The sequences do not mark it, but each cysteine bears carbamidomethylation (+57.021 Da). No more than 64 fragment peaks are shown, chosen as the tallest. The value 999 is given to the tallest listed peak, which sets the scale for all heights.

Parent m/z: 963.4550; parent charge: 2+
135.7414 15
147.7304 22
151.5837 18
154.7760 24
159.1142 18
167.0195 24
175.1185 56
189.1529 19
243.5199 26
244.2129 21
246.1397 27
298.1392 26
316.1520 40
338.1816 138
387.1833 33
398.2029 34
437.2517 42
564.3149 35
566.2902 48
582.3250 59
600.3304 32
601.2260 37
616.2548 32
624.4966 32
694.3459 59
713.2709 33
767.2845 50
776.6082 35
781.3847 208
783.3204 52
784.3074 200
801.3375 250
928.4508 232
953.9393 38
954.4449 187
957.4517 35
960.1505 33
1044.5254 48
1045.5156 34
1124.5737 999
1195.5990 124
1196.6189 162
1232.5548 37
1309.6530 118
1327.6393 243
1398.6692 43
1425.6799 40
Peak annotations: 175.1185 = y1, 298.1392 = b3-H2O, 316.1520 = b3, 338.1816 = y2, 387.1833 = b4, 437.2517 = y3, 566.2902 = y4, 616.2548 = b6, 694.3459 = y5, 713.2709 = b7-NH3, 781.3847 = y6, 783.3204 = b8-H2O, 784.3074 = b8-NH3, 801.3375 = b8, 928.4508 = y7, 953.9393 = precursor-H2O++, 954.4449 = precursor-NH3++, 1124.5737 = y9, 1195.5990 = y10, 1309.6530 = y11
Ranked matches:
  VTDANDNAPVFSQEVYR isolated at M+1	90%
Modifications: none; Explained intensity: 71%; Organism: Homo sapiens; Observed mass: 1924.895 Da (M+1 peak); Stretches of unproven order: V1-D3, N5-D6, P9-V10

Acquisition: The sample derives from Homo sapiens. The digesting enzyme was trypsin. Dissociation method: HCD.